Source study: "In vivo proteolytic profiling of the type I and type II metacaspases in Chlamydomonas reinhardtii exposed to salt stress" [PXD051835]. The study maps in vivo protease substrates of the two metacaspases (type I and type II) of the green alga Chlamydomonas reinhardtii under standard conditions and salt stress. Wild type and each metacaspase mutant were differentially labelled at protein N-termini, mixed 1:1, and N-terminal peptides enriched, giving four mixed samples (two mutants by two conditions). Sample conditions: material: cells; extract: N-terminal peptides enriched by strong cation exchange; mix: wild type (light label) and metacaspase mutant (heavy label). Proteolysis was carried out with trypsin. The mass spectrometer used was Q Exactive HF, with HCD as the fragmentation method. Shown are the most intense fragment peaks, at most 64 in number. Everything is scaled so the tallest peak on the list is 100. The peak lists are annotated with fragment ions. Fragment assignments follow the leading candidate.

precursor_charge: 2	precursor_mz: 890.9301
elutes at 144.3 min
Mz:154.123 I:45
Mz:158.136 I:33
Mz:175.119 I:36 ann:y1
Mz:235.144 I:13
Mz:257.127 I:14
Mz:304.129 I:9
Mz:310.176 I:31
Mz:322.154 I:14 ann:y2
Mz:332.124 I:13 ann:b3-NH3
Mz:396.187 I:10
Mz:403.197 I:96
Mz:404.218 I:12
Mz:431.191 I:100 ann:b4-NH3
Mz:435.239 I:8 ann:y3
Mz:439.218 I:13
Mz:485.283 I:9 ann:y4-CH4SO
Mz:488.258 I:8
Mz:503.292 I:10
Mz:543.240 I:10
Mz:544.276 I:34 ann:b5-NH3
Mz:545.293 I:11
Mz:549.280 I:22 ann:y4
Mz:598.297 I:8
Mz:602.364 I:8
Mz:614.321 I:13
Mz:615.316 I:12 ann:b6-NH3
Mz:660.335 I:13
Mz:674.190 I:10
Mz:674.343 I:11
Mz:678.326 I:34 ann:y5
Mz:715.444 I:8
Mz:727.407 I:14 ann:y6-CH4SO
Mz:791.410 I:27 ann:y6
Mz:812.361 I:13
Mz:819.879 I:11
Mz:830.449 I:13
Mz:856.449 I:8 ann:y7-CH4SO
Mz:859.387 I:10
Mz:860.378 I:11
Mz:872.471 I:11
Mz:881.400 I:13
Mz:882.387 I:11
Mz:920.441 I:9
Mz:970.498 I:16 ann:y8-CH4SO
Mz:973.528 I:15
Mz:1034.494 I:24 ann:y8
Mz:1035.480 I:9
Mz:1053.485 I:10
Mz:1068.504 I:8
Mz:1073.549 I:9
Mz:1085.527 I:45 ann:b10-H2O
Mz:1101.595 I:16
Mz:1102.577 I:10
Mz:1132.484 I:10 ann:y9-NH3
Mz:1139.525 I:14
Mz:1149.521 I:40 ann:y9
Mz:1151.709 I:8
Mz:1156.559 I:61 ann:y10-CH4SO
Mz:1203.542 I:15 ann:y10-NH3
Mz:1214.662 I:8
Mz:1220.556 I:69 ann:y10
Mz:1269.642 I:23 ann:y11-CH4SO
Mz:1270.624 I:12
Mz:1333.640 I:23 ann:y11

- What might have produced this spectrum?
  QGYVLADNEIENLM(+15.99)R
Confidence in the match: high, 99%

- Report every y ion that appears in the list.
  y1, y2, y3, y4, y5, y6, y8, y9, y10 and y11.

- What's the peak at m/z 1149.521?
  The ion y9 accounts for m/z 1149.521: the last 9 residues (DNEIENLMR), charge 1+.

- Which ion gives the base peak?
  That peak, m/z 431.191, is b4-NH3: the first 4 residues (QGYV), charge 1+ after loss of ammonia.